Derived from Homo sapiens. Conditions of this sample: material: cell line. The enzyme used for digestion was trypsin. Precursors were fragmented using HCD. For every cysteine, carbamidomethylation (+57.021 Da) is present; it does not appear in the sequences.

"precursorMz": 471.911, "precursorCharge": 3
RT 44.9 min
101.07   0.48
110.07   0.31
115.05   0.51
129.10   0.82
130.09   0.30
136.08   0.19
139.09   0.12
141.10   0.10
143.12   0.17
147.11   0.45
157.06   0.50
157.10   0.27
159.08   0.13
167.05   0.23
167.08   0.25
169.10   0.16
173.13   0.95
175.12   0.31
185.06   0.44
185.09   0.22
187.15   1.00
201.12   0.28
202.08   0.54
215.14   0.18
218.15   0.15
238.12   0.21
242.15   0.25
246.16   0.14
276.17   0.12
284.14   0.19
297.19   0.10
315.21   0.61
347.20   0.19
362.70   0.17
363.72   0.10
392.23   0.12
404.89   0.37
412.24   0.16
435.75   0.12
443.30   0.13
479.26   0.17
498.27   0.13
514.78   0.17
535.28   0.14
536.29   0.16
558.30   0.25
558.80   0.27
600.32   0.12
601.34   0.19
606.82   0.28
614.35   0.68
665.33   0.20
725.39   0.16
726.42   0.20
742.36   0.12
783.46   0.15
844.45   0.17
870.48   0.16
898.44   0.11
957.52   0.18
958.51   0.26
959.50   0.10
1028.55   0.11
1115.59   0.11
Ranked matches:
* SNPSASSGPWKPAK [almost certain, 99%]
Modifications: none; Cleavages seen: 11 of 13; Protein's organism: Homo sapiens; Order taken from the database: S1-N2, P9-W10
Fragment matches: {"y1+": 147.11, "y2+": 218.15, "y3+": 315.21, "y4+": 443.30, "y6++": 363.72, "y7+": 783.46, "y7++": 392.23, "y8+": 870.48, "y8++": 435.75, "y9+": 957.52, "y9++": 479.26, "y10+": 1028.55, "y10++": 514.78, "y11+": 1115.59, "y11++": 558.30, "y12++": 606.82, "y12+++": 404.89, "b2+": 202.08, "y1-H2O+": 129.10, "y1-NH3+": 130.09, "y2-NH3+": 201.12, "y3-H2O+": 297.19, "b2-NH3+": 185.06, "PWK internal": 412.24, "y11++ isotope": 558.80}